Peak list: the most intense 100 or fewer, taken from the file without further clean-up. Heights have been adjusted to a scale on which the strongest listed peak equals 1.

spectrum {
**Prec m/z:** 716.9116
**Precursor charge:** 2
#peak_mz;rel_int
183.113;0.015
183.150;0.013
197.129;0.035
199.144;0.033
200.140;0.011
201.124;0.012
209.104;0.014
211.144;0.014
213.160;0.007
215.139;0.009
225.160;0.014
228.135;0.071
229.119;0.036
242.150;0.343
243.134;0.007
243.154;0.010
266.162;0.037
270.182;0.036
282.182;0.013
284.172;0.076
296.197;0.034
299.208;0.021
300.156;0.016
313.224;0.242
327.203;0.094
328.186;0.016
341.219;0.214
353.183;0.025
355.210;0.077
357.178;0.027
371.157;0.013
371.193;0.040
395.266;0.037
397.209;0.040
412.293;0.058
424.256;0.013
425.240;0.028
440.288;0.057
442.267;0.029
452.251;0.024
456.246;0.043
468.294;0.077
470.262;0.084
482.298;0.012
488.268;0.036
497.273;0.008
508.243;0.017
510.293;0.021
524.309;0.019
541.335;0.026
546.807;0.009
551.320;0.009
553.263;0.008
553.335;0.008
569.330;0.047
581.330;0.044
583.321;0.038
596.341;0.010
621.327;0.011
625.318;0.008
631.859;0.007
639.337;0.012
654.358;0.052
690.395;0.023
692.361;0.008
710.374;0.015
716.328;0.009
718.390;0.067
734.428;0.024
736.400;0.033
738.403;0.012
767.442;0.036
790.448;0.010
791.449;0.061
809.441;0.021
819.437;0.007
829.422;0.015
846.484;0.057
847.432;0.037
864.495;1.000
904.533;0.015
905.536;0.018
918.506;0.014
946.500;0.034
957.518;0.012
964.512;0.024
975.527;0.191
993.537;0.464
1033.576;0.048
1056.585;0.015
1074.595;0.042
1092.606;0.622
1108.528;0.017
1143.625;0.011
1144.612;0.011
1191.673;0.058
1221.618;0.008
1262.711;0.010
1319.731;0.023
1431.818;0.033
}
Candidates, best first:
  LGAVVEPLADIAHK, 99%
PTMs: none | Elemental formula: C65H109N17O19 | Monoisotopic mass: 1431.8086 Da | Matched intensity: 80% | Source protein: Acetyl-CoA carboxylase (ACC1, Q00955) | Stretches of unproven order: H13-K14
Peak annotations: internal-PL-CO (183.150), internal-VV (199.144), internal-VE-CO (201.124), internal-AH (209.104), internal-PL (211.144), internal-GAV (228.135), internal-VE (229.119), b3 (242.150), b3 M+1 (243.154), y2-H2O (266.162), internal-AVV (270.182), internal-PLA (282.182), y2 (284.172), internal-LAD (300.156), a4 (313.224), internal-GAVV (327.203), internal-VVE (328.186), b4 (341.219), y3 (355.210), internal-ADIA (371.193), internal-PLAD (397.209), a5 (412.293), internal-VVEP (425.240), b5 (440.288), y4 (468.294), y9-H2O^2 (488.268), y9^2 (497.273), internal-PLADI (510.293), a6 (541.335), y10^2 (546.807), b6-H2O (551.320), b6 (569.330), internal-PLADIA (581.330), y5 (583.321), y11^2 (596.341), y12^2 (631.859), y6 (654.358), y7 (767.442), y8-H2O (846.484), y8 (864.495), y9-H2O (975.527), y9 (993.537), y10-H2O (1074.595), y10 (1092.606), y11 (1191.673), y12 (1262.711), y13 (1319.731)

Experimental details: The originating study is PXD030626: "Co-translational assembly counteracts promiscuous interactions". Organism of origin: Saccharomyces cerevisiae. Proteolytic enzyme: trypsin. Instrument = Orbitrap Fusion Lumos. Multiply charged fragments may be listed at their singly charged m/z, since the data were charge-deconvoluted.